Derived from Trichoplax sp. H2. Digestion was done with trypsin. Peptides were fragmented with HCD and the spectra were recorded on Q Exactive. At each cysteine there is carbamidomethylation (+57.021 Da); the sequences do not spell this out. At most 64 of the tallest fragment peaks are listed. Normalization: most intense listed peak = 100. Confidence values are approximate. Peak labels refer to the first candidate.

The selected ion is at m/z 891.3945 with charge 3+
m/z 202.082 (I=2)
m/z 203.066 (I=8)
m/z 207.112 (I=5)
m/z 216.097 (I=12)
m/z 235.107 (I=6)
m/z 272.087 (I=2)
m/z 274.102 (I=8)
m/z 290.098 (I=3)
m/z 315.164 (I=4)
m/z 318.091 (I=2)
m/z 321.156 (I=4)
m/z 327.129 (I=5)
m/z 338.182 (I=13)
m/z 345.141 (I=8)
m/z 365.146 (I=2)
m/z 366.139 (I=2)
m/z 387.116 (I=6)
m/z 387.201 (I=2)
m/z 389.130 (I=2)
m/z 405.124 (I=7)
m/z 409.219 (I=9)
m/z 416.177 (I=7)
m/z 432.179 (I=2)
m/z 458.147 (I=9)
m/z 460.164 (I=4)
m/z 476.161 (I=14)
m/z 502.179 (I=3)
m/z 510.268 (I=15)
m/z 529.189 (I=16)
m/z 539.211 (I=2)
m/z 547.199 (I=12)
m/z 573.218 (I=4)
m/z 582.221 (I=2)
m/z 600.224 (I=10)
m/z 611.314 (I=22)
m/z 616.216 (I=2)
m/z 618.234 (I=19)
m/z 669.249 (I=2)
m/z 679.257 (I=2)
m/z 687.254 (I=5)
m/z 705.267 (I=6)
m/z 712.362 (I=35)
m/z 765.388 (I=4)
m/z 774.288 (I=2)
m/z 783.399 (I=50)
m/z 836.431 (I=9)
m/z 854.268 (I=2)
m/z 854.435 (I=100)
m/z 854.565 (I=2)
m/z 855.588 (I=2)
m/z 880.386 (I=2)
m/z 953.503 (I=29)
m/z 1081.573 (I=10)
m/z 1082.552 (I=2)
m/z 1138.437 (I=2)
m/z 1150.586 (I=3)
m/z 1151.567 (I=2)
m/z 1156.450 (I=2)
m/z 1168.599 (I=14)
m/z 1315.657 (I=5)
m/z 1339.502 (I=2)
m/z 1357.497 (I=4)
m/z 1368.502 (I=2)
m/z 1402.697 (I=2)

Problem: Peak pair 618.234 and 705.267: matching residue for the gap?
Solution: Taking the difference yields 87.033, in agreement with serine (S), residue mass 87.032.

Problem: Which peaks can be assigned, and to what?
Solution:
202.082	internal SN
203.066	b(2)
207.112	internal SF-CO
216.097	internal SQ
235.107	internal SF
272.087	b(3)-H2O
274.102	internal SDA
290.098	b(3)
315.164	internal SQV
318.091	internal DSD
321.156	y(2)-NH3
338.182	y(2)
345.141	internal SDAA
365.146	internal SNY
387.116	b(4)-H2O
389.130	internal DSDA
405.124	b(4)
409.219	y(3)
458.147	b(5)-H2O
476.161	b(5)
510.268	y(4)
529.189	b(6)-H2O
547.199	b(6)
600.224	b(7)-H2O
611.314	y(5)
618.234	b(7)
687.254	b(8)-H2O
705.267	b(8)
712.362	y(6)
765.388	y(7)-H2O
774.288	b(9)-H2O
783.399	y(7)
836.431	y(8)-H2O
854.435	y(8)
953.503	y(9)
1138.437	b(12)-H2O
1150.586	y(11)-H2O
1151.567	y(11)-NH3
1168.599	y(11)
1315.657	y(12)
1339.502	b(14)-H2O
1402.697	y(13)

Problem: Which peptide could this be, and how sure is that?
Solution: SDSDAAASSSNYNSFSQVAATTTAYR
Assignment confidence: confident, 99%